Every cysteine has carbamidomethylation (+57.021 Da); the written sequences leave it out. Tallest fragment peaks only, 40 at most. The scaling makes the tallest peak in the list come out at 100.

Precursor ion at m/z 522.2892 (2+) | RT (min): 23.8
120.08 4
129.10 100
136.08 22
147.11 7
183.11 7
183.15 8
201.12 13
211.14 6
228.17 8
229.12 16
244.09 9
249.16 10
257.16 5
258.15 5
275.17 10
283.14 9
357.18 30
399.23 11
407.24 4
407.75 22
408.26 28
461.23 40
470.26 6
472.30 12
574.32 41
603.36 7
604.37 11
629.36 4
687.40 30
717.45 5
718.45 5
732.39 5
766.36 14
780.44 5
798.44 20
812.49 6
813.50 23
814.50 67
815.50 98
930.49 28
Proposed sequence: LDQLLGEQK 0.99
Molecular formula: C45H78N12O16 | Theoretical neutral mass: 1042.5659 Da | Share of listed intensity explained: 48% | Backbone bonds with an ion: 7 of 8 | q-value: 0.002 | Observed mass: 1042.564 Da
Marked peaks: 129.10 -> y1-H2O | 147.11 -> y1 | 201.12 -> a2 | 229.12 -> b2 | 257.16 -> y2-H2O | 258.15 -> y2-NH3 | 275.17 -> y2 | 357.18 -> b3 | 399.23 -> y7-H2O++ | 461.23 -> y4 | 470.26 -> b4 | 574.32 -> y5 | 687.40 -> y6 | 798.44 -> y7-NH3 | 930.49 -> y8

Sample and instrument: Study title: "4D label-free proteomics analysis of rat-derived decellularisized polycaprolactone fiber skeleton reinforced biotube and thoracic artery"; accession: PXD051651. This one is from Rattus norvegicus. The sample: material: decellularized polycaprolactone fiber reinforced biotube. Cleavage enzyme: trypsin. These are HCD spectra acquired on Orbitrap Fusion.